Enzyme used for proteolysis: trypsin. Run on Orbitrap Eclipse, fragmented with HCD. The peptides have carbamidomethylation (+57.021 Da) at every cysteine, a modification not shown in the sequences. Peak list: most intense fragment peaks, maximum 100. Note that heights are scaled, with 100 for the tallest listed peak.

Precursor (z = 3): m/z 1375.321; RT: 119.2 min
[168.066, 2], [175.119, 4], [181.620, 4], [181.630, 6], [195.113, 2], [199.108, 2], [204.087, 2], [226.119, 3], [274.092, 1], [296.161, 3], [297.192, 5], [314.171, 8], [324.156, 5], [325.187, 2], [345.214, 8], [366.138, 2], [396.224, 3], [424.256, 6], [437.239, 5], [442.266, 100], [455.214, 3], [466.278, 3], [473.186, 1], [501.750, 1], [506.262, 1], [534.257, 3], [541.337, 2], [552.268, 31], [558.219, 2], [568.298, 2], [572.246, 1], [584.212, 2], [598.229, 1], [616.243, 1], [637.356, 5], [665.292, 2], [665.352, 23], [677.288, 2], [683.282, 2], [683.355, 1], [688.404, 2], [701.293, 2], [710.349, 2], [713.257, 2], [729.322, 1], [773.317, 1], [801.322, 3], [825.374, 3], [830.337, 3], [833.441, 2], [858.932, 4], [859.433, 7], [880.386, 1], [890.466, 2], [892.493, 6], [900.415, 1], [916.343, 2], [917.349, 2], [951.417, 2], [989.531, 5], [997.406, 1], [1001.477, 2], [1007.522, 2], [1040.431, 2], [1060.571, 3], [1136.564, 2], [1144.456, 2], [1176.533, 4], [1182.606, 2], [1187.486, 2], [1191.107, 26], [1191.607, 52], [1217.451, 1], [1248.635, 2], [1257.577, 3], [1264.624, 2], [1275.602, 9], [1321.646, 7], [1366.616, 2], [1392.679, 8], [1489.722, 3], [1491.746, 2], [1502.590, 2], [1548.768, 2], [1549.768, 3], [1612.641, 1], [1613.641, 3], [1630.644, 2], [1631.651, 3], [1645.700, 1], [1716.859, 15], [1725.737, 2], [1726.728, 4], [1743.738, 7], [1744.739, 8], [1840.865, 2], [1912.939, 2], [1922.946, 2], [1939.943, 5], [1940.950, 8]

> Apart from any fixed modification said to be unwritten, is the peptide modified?
Modifications to report: none.

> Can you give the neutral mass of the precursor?
4122.941 Da, calculated as (m/z − 1.00728) × 3.

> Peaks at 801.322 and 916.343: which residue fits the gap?
Spacing 115.021 -> aspartate (D), residue mass 115.027.

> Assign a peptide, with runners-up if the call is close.
#1 GQEEGGGWDVEEDLELPPELDIPAGVAGGAEDGFFVPPTK, near certain

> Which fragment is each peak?
345.214,y3
442.266,y4
541.337,y5
688.404,y6
892.493,y8
1007.522,y9
1136.564,y10
1264.624,y12
1321.646,y13
1392.679,y14
1491.746,y15
1548.768,y16
1716.859,y18
858.932,y18^2
1191.107,y24^2
558.219,b6
801.322,b8
916.343,b9
1144.456,b11
1630.644,b15
1743.738,b16
424.256,y4-H2O
997.406,b10-H2O
1612.641,b15-H2O
1725.737,b16-H2O
773.317,a8
195.113,internal PP
199.108,internal PT
226.119,internal PAG
296.161,internal PPT
324.156,internal PPE
325.187,internal PAGV
396.224,internal PAGVA
437.239,internal ELPP
455.214,internal PELD
473.186,internal DVEE
552.268,internal PPELD
568.298,internal PELDI
665.352,internal PPELDI
859.433,y18^2+i
1191.607,y24^2+i
1549.768,y16+i
1613.641,b15-H2O+i
1631.651,b15+i
1744.739,b16+i

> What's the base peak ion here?
The m/z 442.266 peak is y4, meaning the last 4 residues (PPTK), charge 1+.